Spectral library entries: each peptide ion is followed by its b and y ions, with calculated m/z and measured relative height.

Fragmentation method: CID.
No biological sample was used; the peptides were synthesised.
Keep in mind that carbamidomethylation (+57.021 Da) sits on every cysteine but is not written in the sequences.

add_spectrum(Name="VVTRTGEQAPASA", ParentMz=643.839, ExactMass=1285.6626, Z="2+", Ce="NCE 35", mz=np.array([345.177, 416.214, 456.293, 471.754, 520.280, 544.273, 555.799, 557.341, 599.315, 614.362, 673.315, 730.337, 743.405, 831.384, 871.463, 942.500, 1088.533, 1110.590]), intensity=np.array([400, 120, 40, 50, 100, 70, 350, 30, 600, 30, 20, 20, 60, 30, 200, 1000, 40, 80]), assignment=["y(4)", "y(5)", "b(4)", "b(9)^2", "b(10)^2", "y(6)", "b(11)^2", "b(5)", "b(12)^2", "b(6)", "y(7)", "y(8)", "b(7)", "y(9)", "b(8)", "b(9)", "y(11)", "b(11)"])

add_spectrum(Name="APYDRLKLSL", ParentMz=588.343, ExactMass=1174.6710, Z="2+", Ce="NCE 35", mz=np.array([219.134, 332.218, 358.690, 365.253, 422.737, 447.187, 460.313, 479.279, 504.298, 522.795, 552.824, 573.397, 603.289, 716.373, 729.498, 844.525, 957.552, 1007.588]), intensity=np.array([150, 120, 20, 20, 200, 170, 90, 1000, 120, 650, 590, 50, 70, 140, 210, 690, 190, 190]), assignment=["y(2)", "y(3)", "b(6)^2", "y(6)^2", "b(7)^2", "b(4)", "y(4)", "b(8)^2", "y(8)^2", "b(9)^2", "y(9)^2", "y(5)", "b(5)", "b(6)", "y(6)", "y(7)", "b(8)", "y(8)"])

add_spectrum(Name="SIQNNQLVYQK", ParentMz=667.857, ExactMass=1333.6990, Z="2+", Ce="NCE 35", mz=np.array([201.123, 275.171, 329.182, 438.235, 443.225, 537.303, 557.268, 567.799, 624.341, 650.387, 685.326, 778.446, 798.410, 892.489, 897.479, 1006.532, 1060.542, 1134.590, 1188.601]), intensity=np.array([10, 80, 40, 880, 20, 270, 40, 1000, 20, 230, 40, 80, 70, 80, 240, 210, 60, 90, 70]), assignment=["b(2)", "y(2)", "b(3)", "y(3)", "b(4)", "y(4)", "b(5)", "y(9)^2", "y(10)^2", "y(5)", "b(6)", "y(6)", "b(7)", "y(7)", "b(8)", "y(8)", "b(9)", "y(9)", "b(10)"])

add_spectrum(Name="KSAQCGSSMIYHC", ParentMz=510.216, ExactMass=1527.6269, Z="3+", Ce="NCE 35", mz=np.array([179.048, 216.134, 296.631, 316.107, 316.645, 360.161, 362.151, 403.677, 405.667, 415.230, 449.183, 469.197, 477.694, 479.171, 525.739, 557.709, 575.261, 592.255, 607.271, 621.739, 632.282, 675.800, 700.773, 719.314, 723.295, 806.346, 810.327, 937.387]), intensity=np.array([167, 83, 194, 83, 56, 83, 167, 56, 167, 83, 56, 278, 111, 1000, 639, 56, 56, 750, 167, 83, 83, 333, 139, 111, 194, 111, 83, 139]), assignment=["y(1)", "b(2)", "y(4)^2", "y(2)", "b(6)^2", "b(7)^2", "y(5)^2", "b(8)^2", "y(6)^2", "b(4)", "y(7)^2", "b(9)^2", "y(8)^2", "y(3)", "b(10)^2", "y(9)^2", "b(5)", "y(4)", "b(11)^2", "y(10)^2", "b(6)", "b(12)^2", "y(12)^2", "b(7)", "y(5)", "b(8)", "y(6)", "b(9)"])

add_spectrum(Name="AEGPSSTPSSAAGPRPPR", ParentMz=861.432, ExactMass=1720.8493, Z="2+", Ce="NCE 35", mz=np.array([369.224, 546.799, 597.323, 622.378, 640.839, 679.400, 684.355, 732.881, 750.437, 761.392, 821.474, 825.913, 908.506, 1092.591, 1100.485, 1353.639]), intensity=np.array([70, 50, 20, 20, 20, 20, 10, 70, 20, 1000, 30, 20, 10, 50, 10, 80]), assignment=["y(3)", "y(11)^2", "y(12)^2", "y(5)", "y(13)^2", "y(6)", "y(14)^2", "y(15)^2", "y(7)", "y(16)^2", "y(8)", "y(17)^2", "y(9)", "y(11)", "b(13)", "b(15)"])

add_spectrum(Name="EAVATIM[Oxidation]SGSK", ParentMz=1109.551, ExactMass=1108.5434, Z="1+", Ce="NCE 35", mz=np.array([371.193, 378.198, 472.240, 525.234, 585.324, 638.318, 732.360, 739.365, 810.403, 819.392, 876.413, 909.471, 963.445, 980.508]), intensity=np.array([30, 330, 90, 1000, 140, 430, 140, 520, 590, 60, 80, 430, 170, 290]), assignment=["b(4)", "y(4)", "b(5)", "y(5)", "b(6)", "y(6)", "b(7)", "y(7)", "y(8)", "b(8)", "b(9)", "y(9)", "b(10)", "y(10)"])

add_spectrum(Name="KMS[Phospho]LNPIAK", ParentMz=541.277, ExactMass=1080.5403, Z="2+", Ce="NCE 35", mz=np.array([214.647, 218.150, 260.143, 271.668, 327.638, 328.211, 331.234, 376.164, 427.141, 428.287, 432.706, 468.225, 477.230, 654.268, 655.414, 751.321, 822.412, 864.405, 935.442, 953.453]), intensity=np.array([70, 310, 280, 20, 90, 40, 40, 50, 110, 1000, 50, 60, 70, 420, 840, 20, 380, 320, 350, 380]), assignment=["y(4)^2", "y(2)", "b(2)", "y(5)^2", "b(5)^2", "y(6)^2", "y(3)", "b(6)^2", "b(3)", "y(4)", "b(7)^2", "b(8)^2", "y(8)^2", "b(5)", "y(6)", "b(6)", "y(7)", "b(7)", "b(8)", "y(8)"])